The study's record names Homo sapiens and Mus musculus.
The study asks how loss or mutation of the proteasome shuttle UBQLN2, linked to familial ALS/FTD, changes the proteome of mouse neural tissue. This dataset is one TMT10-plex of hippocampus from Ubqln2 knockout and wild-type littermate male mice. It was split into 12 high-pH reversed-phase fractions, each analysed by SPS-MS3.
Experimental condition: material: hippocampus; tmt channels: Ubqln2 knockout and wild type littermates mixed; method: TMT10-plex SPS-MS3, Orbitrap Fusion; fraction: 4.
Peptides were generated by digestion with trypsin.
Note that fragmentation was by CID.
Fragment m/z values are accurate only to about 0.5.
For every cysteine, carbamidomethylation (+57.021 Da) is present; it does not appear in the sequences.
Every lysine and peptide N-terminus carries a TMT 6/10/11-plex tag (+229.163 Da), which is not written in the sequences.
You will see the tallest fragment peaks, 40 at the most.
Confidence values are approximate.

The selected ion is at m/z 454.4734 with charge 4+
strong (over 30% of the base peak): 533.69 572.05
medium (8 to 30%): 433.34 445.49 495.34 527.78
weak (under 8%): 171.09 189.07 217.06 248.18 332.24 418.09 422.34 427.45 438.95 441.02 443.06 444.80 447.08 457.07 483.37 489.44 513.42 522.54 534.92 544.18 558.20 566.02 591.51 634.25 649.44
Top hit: TDDDAPSLHSETAAR
Confidence: 90%
Molecular formula: C71[13C]4H120N21[15N]O30; Theoretical neutral mass: 1813.8645 Da; Bonds covered: 1 of 14; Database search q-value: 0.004; Source protein: Metabotropic glutamate receptor 5 (Grm5, Q3UVX5); Taxon: Mus musculus
Labelled peaks: [(634.25, "y6")]